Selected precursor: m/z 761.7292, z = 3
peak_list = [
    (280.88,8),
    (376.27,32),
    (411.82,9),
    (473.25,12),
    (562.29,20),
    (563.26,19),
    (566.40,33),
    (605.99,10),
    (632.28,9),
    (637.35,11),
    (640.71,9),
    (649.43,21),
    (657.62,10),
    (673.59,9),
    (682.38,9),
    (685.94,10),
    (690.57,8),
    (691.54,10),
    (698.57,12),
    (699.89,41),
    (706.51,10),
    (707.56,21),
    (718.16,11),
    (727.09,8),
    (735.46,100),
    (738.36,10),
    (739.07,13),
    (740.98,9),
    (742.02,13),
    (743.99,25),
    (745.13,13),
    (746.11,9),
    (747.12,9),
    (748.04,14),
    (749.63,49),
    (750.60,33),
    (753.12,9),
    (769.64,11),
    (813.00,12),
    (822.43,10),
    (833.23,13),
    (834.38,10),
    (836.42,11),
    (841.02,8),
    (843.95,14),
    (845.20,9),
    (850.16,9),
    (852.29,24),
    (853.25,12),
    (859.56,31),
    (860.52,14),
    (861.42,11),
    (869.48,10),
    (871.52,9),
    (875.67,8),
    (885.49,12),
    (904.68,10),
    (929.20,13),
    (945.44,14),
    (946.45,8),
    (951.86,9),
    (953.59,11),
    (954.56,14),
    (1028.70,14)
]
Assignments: none made
Possible sequences: no reliable match
Measured neutral mass: 2282.166 Da

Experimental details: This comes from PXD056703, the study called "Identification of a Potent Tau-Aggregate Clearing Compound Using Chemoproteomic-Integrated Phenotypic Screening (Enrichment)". Sample species: Homo sapiens. Experimental condition: strain: SH-SY5Y; material: cell lysate; extract: streptavidin enrichment of probe-labelled proteins. Peptides were generated by digestion with trypsin. Data were collected with CID fragmentation on Orbitrap Fusion Lumos. Expect fragment mass errors of up to 0.5 m/z.